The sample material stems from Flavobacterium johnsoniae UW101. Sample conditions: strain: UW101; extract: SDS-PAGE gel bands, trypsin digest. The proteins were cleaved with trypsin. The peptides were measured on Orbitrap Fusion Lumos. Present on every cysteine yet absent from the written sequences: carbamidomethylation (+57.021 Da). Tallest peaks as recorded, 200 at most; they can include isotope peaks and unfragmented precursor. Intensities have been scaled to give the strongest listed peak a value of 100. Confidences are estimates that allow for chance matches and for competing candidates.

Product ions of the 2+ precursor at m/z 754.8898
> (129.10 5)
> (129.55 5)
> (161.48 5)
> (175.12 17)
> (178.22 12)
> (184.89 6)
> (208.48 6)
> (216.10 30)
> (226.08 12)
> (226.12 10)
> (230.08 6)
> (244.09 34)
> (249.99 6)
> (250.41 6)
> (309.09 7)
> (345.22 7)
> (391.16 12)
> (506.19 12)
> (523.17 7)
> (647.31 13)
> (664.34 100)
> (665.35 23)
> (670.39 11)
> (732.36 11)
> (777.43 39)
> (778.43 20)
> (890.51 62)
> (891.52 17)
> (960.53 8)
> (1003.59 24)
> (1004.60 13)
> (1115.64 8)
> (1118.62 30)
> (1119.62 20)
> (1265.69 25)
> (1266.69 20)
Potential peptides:
- NEFDILIPQTYR (prob. 99%)
Mods: none
Theoretical neutral mass: 1507.7671 Da
Mass error: -1.4 ppm
Intensity explained: 84%
Cleavages seen: 7 of 11
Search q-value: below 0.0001
Source protein: Hypothetical lipoprotein (Fjoh_5055, A5F9R8)
Species: Flavobacterium johnsoniae
Precursor neutral mass: 1507.765 Da
Order not fixed by the main ion series: N1-E2, P8-Y11
What each peak is: y_1+ (175.12), y_5+ (664.34), y_6+ (777.43), y_7+ (890.51), y_8+ (1003.59), y_9+ (1118.62), y_10+ (1265.69), b_2+ (244.09), b_3+ (391.16), b_4+ (506.19), b_6+ (732.36), y_5-NH3+ (647.31), b_2-H2O+ (226.08), a_2+ (216.10), int PQ (226.12), y_5+ M+1 (665.35), y_6+ M+1 (778.43), y_7+ M+1 (891.52), y_8+ M+1 (1004.60), y_9+ M+1 (1119.62), y_10+ M+1 (1266.69)